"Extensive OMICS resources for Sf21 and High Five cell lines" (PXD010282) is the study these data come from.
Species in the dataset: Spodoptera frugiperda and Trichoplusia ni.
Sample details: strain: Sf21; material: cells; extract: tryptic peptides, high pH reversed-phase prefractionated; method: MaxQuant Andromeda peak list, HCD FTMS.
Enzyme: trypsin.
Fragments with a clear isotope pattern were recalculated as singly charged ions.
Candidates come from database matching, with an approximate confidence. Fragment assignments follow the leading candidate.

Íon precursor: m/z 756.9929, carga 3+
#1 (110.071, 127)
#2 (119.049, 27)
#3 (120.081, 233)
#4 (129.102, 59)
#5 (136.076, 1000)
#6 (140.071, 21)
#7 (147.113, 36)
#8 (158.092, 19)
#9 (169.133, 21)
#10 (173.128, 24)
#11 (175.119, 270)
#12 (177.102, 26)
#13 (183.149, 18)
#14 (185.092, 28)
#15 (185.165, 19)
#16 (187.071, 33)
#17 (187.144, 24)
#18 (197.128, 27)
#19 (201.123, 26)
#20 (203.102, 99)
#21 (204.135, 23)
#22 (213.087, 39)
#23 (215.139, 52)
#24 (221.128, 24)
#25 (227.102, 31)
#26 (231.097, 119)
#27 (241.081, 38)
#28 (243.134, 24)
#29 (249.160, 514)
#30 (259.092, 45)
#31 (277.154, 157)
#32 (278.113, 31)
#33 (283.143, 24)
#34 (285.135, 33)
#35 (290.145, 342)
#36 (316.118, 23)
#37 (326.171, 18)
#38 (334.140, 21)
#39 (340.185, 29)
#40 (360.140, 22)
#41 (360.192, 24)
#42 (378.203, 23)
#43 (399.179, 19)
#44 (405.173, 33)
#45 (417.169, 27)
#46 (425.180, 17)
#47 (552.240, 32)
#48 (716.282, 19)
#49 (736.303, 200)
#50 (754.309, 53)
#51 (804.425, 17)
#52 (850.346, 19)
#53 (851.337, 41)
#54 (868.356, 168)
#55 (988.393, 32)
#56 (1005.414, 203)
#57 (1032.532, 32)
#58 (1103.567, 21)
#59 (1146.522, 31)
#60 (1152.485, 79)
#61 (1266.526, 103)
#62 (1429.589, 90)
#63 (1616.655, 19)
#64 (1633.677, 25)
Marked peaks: {"175.12": "y1", "290.15": "y2", "405.17": "y3", "552.24": "y4", "754.31": "y5", "868.36": "y6", "1005.41": "y7", "1152.49": "y8", "1266.53": "y9", "1429.59": "y10", "1633.68": "y12", "277.15": "b2", "378.20": "b3", "158.09": "y1-NH3", "736.30": "y5-H2O", "850.35": "y6-H2O", "851.34": "y6-NH3", "988.39": "y7-NH3", "1616.66": "y12-NH3", "360.19": "b3-H2O", "249.16": "a2", "187.07": "int(EG)", "187.14": "int(LT-CO)", "197.13": "int(LT-H2O)", "203.10": "int(TE-CO)", "213.09": "int(TE-H2O)", "215.14": "int(LT)", "231.10": "int(TE)", "241.08": "int(EE-H2O)", "259.09": "int(EE)", "278.11": "int(YN)", "285.14": "int(FH)", "334.14": "int(EGF)", "360.14": "int(TEE)", "399.18": "int(NFH)", "425.18": "int(FYN)", "110.07": "immonium H", "120.08": "immonium F", "136.08": "immonium Y"}
Interpretation: YLTEEGFYNFHNW(ox)FDDR (confidence 0.90)
PTMs: oxidation on W13; Monoisotopic mass: 2267.9548 Da; Error: +0.9 ppm; Bonds covered: 13 of 16; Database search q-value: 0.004; Observed mass: 2267.957 Da